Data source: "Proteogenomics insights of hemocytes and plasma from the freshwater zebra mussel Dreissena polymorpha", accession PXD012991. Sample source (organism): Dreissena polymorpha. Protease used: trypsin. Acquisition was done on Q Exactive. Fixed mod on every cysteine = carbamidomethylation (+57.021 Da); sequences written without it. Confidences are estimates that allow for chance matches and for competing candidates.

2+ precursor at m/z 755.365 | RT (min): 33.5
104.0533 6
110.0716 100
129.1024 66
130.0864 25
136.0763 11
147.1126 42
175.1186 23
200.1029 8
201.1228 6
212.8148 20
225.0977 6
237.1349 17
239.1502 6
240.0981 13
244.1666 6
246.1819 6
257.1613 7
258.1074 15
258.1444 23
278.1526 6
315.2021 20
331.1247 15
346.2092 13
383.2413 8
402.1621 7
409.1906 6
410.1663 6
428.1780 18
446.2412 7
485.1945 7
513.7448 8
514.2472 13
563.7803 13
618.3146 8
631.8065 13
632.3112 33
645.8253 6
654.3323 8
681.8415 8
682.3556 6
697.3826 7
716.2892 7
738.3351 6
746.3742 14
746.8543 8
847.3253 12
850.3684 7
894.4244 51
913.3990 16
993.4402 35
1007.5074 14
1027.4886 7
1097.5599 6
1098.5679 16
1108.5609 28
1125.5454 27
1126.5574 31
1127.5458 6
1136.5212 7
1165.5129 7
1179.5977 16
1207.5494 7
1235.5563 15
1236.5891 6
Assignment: SDQATLPDNTVAQK with a sodium ion in place of a proton (+21.982 Da) (unlocalised)
Est. probability: 90%
Measured neutral mass: 1508.715 Da
Matched peaks:
| m/z | ion |
|---|---|
| 129.1024 | y1-H2O |
| 130.0864 | y1-NH3 |
| 147.1126 | y1 |
| 257.1613 | y2-H2O |
| 258.1444 | y2-NH3 |
| 331.1247 | b3 |
| 346.2092 | y3 |
| 402.1621 | b4 |
| 485.1945 | b5-H2O |
| 645.8253 | y12-NH3 2+ |
| 654.3323 | y12 2+ |
| 746.8543 | precursor-NH3 2+ |
| 894.4244 | y8 |
| 1007.5074 | y9 |
| 1108.5609 | y10 |
| 1179.5977 | y11 |
| 1207.5494 | a12 |
| 1235.5563 | b12 |